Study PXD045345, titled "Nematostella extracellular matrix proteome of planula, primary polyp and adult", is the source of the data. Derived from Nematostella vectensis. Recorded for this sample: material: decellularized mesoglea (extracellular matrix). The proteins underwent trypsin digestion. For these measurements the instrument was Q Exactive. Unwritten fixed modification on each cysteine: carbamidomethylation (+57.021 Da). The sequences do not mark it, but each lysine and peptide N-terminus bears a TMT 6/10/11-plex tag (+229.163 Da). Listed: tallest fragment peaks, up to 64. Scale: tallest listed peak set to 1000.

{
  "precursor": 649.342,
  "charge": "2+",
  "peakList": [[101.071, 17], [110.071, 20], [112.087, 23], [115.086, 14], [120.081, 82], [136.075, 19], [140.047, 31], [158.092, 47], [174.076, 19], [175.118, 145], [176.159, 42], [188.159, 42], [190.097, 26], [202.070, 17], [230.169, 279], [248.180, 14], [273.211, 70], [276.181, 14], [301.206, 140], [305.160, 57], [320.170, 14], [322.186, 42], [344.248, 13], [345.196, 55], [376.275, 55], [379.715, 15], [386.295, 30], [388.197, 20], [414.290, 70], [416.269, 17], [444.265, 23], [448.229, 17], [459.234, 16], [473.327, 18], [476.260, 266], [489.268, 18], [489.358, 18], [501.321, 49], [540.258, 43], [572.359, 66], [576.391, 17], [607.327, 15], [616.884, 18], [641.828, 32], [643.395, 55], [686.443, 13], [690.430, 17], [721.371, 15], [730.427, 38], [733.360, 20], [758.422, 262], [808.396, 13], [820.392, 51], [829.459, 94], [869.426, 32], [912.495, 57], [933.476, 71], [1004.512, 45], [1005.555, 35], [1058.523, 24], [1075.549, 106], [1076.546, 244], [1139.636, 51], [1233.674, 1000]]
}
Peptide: ALSAADAM[Oxidation]FR (confidence 99%)
Modifications: oxidation on M8
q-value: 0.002
Observed mass: 1296.669 Da
Stretches of unproven order: none
Peak annotations:
- 175.118: y1+
- 322.186: y2+
- 540.258: y4+
- 301.206: b1+
- 414.290: b2+
- 501.321: b3+
- 572.359: b4+
- 643.395: b5+
- 758.422: b6+
- 829.459: b7+
- 158.092: y1-NH3+
- 305.160: y2-NH3+
- 476.260: y4-CH4SO+
- 733.360: y7-CH4SO+
- 820.392: y8-CH4SO+
- 933.476: y9-CH4SO+
- 912.495: b8-CH4SO+
- 273.211: a1+
- 386.295: a2+
- 473.327: a3+
- 730.427: a6+
- 112.087: immonium R-NH3
- 120.081: immonium F
- 230.169: tag ion